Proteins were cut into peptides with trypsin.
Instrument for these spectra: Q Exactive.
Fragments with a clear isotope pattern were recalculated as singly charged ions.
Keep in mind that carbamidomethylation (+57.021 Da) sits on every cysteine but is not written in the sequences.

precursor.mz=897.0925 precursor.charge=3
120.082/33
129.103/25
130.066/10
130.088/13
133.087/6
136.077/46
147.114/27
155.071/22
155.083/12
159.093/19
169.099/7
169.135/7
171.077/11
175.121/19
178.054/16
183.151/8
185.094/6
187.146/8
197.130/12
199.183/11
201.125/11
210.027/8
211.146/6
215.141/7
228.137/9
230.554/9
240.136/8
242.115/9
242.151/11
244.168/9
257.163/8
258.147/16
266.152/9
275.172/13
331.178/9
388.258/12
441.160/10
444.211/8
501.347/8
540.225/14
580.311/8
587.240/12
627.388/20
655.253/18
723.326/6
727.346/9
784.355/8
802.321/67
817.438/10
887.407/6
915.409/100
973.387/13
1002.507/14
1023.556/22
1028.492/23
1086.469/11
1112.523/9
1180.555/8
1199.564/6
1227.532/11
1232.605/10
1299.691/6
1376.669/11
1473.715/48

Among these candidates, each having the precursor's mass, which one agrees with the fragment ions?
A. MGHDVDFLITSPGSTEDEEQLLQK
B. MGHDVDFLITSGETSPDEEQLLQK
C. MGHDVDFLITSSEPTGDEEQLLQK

It's A: MGHDVDFLITSPGSTEDEEQLLQK.

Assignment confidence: very strong, 99%
Peak assignments: 120.082 = imm. F; 129.103 = y1-18; 130.088 = y1-17; 147.114 = y1; 155.083 = internal PG; 185.094 = internal SP; 187.146 = internal IT-28; 197.130 = internal IT-18; 215.141 = internal IT; 242.115 = internal SPG; 242.151 = internal QL; 257.163 = y2-18; 258.147 = y2-17; 275.172 = y2; 388.258 = y3; 441.160 = b4; 501.347 = y4; 540.225 = b5; 655.253 = b6; 802.321 = b7; 887.407 = a8; 915.409 = b8; 1002.507 = y8; 1028.492 = b9; 1086.469 = b20-17(2+); 1232.605 = y10; 1376.669 = y12; 1473.715 = y13